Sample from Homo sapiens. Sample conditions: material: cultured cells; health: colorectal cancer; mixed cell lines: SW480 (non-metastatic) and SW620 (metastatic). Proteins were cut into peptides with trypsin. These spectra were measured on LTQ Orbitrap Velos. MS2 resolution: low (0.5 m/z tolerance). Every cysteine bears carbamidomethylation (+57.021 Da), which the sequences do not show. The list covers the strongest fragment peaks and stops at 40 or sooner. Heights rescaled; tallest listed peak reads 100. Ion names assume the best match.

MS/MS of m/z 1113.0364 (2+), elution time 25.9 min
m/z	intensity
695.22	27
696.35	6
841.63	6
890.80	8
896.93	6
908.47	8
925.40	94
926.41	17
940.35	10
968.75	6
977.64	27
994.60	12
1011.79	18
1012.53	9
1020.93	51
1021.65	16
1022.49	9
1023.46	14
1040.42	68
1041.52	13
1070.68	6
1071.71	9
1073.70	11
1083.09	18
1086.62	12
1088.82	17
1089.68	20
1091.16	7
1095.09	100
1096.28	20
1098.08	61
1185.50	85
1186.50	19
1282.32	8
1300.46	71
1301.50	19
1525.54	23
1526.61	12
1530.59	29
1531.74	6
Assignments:
695.22: y6
696.35: y6 M+1
841.63: y15++
890.80: b17++
908.47: y8-NH3
925.40: y8
926.41: y8 M+1
977.64: y18++
1020.93: y19++
1023.46: y9-NH3
1040.42: y9
1041.52: y9 M+1
1185.50: b12
1186.50: b12 M+1
1300.46: b13
1301.50: b13 M+1
1525.54: y14
1526.61: y14 M+1
1530.59: b15
1531.74: b15 M+1
Candidates:
1. SPSGSQRPSVSDDTEHLVNGR (99%)
Molecular formula: C89H145N31O36; Monoisotopic mass: 2224.0469 Da; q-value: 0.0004; Observed mass: 2224.058 Da; Stretches of unproven order: S1-P2, G4-Q6, P8-D12, T14-E15, H16-L17, V18-R21